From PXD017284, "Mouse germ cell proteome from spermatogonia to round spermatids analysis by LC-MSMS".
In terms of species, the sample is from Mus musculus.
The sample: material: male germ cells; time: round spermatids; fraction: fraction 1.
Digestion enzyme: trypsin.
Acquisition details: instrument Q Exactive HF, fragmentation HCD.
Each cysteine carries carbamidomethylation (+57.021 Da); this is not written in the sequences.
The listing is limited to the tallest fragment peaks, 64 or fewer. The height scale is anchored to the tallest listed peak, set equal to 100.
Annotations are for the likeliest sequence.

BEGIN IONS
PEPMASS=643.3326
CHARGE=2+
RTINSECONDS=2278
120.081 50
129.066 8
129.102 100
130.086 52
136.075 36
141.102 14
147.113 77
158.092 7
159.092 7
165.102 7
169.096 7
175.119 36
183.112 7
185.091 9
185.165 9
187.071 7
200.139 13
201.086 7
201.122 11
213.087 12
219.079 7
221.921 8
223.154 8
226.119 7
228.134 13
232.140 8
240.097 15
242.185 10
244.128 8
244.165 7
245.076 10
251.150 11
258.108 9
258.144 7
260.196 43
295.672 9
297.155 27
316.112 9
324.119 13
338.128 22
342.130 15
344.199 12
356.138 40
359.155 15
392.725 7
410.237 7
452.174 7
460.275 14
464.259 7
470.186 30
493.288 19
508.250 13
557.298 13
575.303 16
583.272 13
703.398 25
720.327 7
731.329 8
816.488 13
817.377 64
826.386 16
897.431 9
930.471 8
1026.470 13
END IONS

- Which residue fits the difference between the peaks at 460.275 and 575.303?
  A gap of 115.028 fits aspartate (D), residue mass 115.027.

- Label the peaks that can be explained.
  y(1)-H2O+ 129.102 | y(1)+ 147.113 | y(1)-NH3+ 130.086 | y(2)+ 260.196 | b(4)+ 470.186 | y(6)+ 703.398 | y(5)+ 575.303 | b(7)+ 826.386 | b(3)+ 342.130 | int TEQ 359.155 | y(4)+ 460.275 | y(5)-H2O+ 557.298 | b(9)+ 1026.470 | b(3)-H2O+ 324.119 | y(7)+ 816.488 | b(5)+ 583.272 | b(2)+ 213.087 | y(2)-H2O+ 242.185 | int DAE 316.112 | b(8)+ 897.431 | a(2)+ 185.091 | b(4)-H2O+ 452.174 | y(8)-NH3++ 464.259

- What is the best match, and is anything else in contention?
  (-17.03)-QTEQLKDAELK
Estimated probability: 99%

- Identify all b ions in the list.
  b2, b3, b4, b5, b7, b8 and b9.

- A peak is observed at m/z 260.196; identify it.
  The peak at m/z 260.196 is assigned to y(2)+, which represents the last 2 residues (LK), charge 1+.

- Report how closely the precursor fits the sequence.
  Calc. m/z 643.3353, error -4.3 ppm.